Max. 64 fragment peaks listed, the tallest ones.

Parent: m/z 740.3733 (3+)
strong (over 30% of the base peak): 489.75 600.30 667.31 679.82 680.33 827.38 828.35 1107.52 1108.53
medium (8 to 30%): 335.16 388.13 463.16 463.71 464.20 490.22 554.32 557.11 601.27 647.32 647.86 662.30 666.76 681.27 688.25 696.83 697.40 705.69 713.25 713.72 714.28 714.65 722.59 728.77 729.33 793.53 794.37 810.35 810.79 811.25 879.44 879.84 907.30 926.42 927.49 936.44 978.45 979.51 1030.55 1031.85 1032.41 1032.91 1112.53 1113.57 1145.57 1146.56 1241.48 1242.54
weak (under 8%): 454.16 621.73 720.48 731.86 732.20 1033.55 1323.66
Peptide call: [TMTpro]-SNSSLNAEWVNIHNSSR (0.99)
Modified residues: a TMTpro tag on the N-terminus | Error: -3.2 ppm | Bonds covered: 12 of 16 | From protein: Competence-like protein (KY5_2290, A0A291Q6Y2) | Protein positions: 53-69 | Protein's organism: Streptomyces formicae | Precursor neutral mass: 2218.098 Da
Annotation: 680.33 b(4)+, 1107.52 b(8)+, 600.30 y(5)+, 827.38 y(7)+, 1108.53 b(8)+ M+1, 489.75 b(7)++, 926.42 y(8)+, 463.16 y(4)+, 647.32 b(9)++, 879.44 a(6)+ or b(13)++, 1112.53 y(9)+, 601.27 y(5)+ M+1, 714.28 y(12)++, 793.53 b(5)+, 810.35 b(12)++ or y(7)-NH3+, 979.51 b(15)++, 936.44 b(14)++, 662.30 b(4)-H2O+, 907.30 b(6)+, 713.25 y(6)+, 463.71 y(8)++, 1241.48 y(10)+, 696.83 b(10)++, 978.45 b(7)+, 554.32 b(8)++, 681.27 b(4)+ M+1, 621.73 y(10)++

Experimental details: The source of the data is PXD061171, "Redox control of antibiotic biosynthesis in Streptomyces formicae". The sample was prepared from Streptomyces formicae. Proteolysis was carried out with trypsin. Acquisition: CID on Orbitrap Eclipse. Fragment masses are of low resolution, good to about 0.5 m/z.